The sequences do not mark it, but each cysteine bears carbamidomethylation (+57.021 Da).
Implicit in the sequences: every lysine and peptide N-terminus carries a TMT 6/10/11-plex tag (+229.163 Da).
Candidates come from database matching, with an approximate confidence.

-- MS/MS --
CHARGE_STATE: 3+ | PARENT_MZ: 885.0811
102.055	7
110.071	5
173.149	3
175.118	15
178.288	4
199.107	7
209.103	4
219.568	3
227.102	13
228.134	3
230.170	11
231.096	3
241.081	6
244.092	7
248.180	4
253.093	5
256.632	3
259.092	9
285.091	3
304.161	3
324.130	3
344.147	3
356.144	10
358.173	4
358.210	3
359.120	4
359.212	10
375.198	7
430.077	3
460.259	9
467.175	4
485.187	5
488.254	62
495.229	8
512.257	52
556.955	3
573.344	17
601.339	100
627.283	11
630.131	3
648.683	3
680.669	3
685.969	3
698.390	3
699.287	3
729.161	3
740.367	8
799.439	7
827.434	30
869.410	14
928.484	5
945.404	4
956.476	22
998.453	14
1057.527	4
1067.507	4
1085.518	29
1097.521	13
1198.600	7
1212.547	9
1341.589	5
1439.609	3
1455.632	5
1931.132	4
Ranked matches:
1. EEIPEEELNEDVEEIDHAER 99%
Modified residues: only the fixed ones | Molecular formula: C108[13C]4H174N27[15N]O46 | Monoisotopic mass: 2652.2242 Da | Error: -1.0 ppm | Backbone bonds with an ion: 19 of 19 | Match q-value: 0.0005 | Protein: Plasma membrane calcium-transporting ATPase 2 (Atp2b2, Q9R0K7) | Location: 1057-1076 | Species: Mus musculus | Neutral mass: 2652.221 Da | Stretches of unproven order: none
Identified fragments: {"175.12": "y1", "304.16": "y2", "375.20": "y3", "512.26": "y4", "256.63": "y4 2+", "627.28": "y5", "740.37": "y6", "869.41": "y7", "998.45": "y8", "1097.52": "y9", "1212.55": "y10", "1341.59": "y11", "1455.63": "y12", "359.21": "b1", "488.25": "b2", "601.34": "b3", "698.39": "b4", "827.43": "b5", "956.48": "b6", "1085.52": "b7", "1198.60": "b8", "358.17": "y3-NH3", "495.23": "y4-NH3", "1067.51": "b7-H2O", "460.26": "a2", "573.34": "a3", "799.44": "a5", "928.48": "a6", "1057.53": "a7", "199.11": "int. PE-CO", "209.10": "int. HA", "227.10": "int. PE", "228.13": "int. LN", "231.10": "int. EE-CO", "241.08": "int. EE-H2O", "244.09": "int. NE", "253.09": "int. DH", "259.09": "int. EE", "324.13": "int. DHA", "344.15": "int. EDV", "356.14": "int. PEE", "359.12": "int. NED", "485.19": "int. PEEE", "102.06": "Imm-E", "110.07": "Imm-H", "230.17": "cleaved tag"}

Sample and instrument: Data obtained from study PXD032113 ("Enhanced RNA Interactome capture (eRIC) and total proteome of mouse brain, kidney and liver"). Derived from Mus musculus. The peptides come from proteins digested with trypsin. Data were collected on Orbitrap Fusion Lumos.